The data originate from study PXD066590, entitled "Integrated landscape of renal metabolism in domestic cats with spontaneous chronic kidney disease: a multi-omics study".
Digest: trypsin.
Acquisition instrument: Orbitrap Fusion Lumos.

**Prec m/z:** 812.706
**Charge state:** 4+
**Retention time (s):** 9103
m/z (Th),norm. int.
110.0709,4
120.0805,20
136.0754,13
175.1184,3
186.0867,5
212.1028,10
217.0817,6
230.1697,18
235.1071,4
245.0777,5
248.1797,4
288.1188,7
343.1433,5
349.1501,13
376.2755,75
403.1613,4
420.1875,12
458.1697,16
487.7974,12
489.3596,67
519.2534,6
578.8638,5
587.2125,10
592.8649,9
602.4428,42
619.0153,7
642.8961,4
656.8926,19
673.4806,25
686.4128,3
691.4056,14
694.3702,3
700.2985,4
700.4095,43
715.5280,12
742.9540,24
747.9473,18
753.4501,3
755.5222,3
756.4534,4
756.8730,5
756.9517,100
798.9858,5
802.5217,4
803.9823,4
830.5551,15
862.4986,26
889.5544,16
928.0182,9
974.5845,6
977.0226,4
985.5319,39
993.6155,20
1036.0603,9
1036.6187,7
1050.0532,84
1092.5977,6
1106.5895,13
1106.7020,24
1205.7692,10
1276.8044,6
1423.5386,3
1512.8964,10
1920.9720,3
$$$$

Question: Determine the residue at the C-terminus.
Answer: Lysine [K].

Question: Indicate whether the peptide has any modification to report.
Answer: Yes. On the peptide: a TMT 6/10/11-plex tag on the N-terminus, carbamidomethylation on C2, a TMT 6/10/11-plex tag on K4 and a TMT 6/10/11-plex tag on K22.

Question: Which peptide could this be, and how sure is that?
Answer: [+229.1629]-LC[+57.0215]NK[+229.1629]PIQSLPNMDEIFSEALLK[+229.1629] - 99%

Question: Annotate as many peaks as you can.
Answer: immonium F at 120.08 | internal PN at 212.10 | internal SE at 217.08 | cleaved tag at 230.17 | internal FS at 235.11 | internal DE at 245.08 | internal SEA at 288.12 | internal PNM at 343.14 | y1 at 376.28 | internal PNMD at 458.17 | b4++ at 487.80 | y2 at 489.36 | internal PNMDE at 587.21 | b6++ at 592.86 | y3 at 602.44 | b7++ at 656.89 | y4 at 673.48 | b8-H2O++ at 691.41 | internal PNMDEI at 700.30 | b8++ at 700.41 | b9-H2O++ at 747.95 | b9++ at 756.95 | y5 at 802.52 | b11++ at 862.50 | y6 at 889.55 | b12++ at 928.02 | b4 at 974.58 | b13-NH3++ at 977.02 | b13++ at 985.53 | y7 at 1036.62 | b14++ at 1050.05 | b15++ at 1106.59 | b9 at 1512.90